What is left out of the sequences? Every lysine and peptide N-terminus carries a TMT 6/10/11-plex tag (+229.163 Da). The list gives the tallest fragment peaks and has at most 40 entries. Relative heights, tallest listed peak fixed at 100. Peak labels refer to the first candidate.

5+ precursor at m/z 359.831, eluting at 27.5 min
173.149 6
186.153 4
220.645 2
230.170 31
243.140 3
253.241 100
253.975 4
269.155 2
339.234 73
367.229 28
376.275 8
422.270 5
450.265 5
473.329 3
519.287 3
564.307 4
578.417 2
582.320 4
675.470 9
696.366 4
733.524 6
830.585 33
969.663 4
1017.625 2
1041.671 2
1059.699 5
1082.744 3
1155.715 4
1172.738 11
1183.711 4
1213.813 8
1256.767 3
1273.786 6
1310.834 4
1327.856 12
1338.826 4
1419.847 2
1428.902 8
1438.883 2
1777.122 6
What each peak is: y1 +K at 376.275, y3 +PK at 830.585, y6 +NLR at 1213.813, y7 +N at 1327.856, y8 +T at 1428.902, b1 +H at 367.229, b3 +TN at 582.320, b4 +N at 696.366, b8 at 1419.847, y4-17 at 969.663, y5-17 at 1082.744, y7-17 at 1310.834, b2-18 at 450.265, b3-18 at 564.307, a1 at 339.234, cleaved tag at 230.170
Proposed sequence: HTNNLRPKK (confidence 99%)
PTMs: only the fixed ones
Molecular formula: C71[13C]12H142N21[15N]3O19
Matched intensity: 54%
Bonds covered: 6 of 8
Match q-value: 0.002
Source protein: Ubiquitin-ribosomal protein eL40 fusion protein (UBA52, P62987)
Position in protein: 117-125
Organism: Homo sapiens
Measured neutral mass: 1794.119 Da
Termini: one end was not made by the enzyme

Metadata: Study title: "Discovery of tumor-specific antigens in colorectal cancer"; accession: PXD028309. Sample origin: Homo sapiens. Experimental condition: material: colon tissue (tumor and matched normal adjacent tissue); clinical group: colorectal cancer patient; extract: MHC class I immunoprecipitation (W6/32); tmt channels: normal adjacent tissue (126) and tumor (127N). The digestion used trypsin. Data acquired on Orbitrap Exploris 480.